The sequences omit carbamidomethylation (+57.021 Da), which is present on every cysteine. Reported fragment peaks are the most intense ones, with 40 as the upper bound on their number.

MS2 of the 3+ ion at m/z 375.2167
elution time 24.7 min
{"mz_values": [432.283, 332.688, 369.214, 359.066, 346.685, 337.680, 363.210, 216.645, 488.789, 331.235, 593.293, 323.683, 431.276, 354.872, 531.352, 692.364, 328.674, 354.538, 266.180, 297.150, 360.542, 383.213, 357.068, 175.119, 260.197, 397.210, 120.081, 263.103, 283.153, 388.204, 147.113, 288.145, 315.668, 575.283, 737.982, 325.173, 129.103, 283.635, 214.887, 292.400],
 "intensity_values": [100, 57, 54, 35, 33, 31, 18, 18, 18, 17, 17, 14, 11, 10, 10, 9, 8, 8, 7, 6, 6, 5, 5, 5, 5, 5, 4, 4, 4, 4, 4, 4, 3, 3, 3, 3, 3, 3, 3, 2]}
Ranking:
- FDKTTVTALK, 0.99
Modifications: none; Formula: C51H86N12O16; Precursor mass error: -0.2 ppm; Explained intensity: 65%; Backbone bonds with an ion: 7 of 9; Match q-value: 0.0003; From protein: Histidinol dehydrogenase (hisD, Q8X8T3); Protein positions: 58-67; Species: Escherichia coli; Stretches of unproven order: K3-T5
Annotated peaks:
| m/z | ion |
|---|---|
| 432.283 | y4 |
| 369.214 | precursor-H2O+++ |
| 346.685 | b6++ |
| 337.680 | b6-H2O++ |
| 216.645 | y4++ |
| 488.789 | y9++ |
| 331.235 | y3 |
| 593.293 | b5 |
| 431.276 | y8++ |
| 531.352 | y5 |
| 692.364 | b6 |
| 266.180 | y5++ |
| 297.150 | b5++ |
| 260.197 | y2 |
| 397.210 | b7++ |
| 120.081 | immonium F |
| 263.103 | b2 |
| 388.204 | b7-H2O++ |
| 147.113 | y1 |
| 288.145 | b5-H2O++ |
| 575.283 | b5-H2O |
| 129.103 | y1-H2O |

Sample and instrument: Species in the dataset: Escherichia coli and Homo sapiens. Sample details: strain: HEK293; material: affinity-purified histidinol dehydrogenase protein (gel band). Proteins were digested with trypsin. Acquisition was done on Orbitrap Fusion Lumos.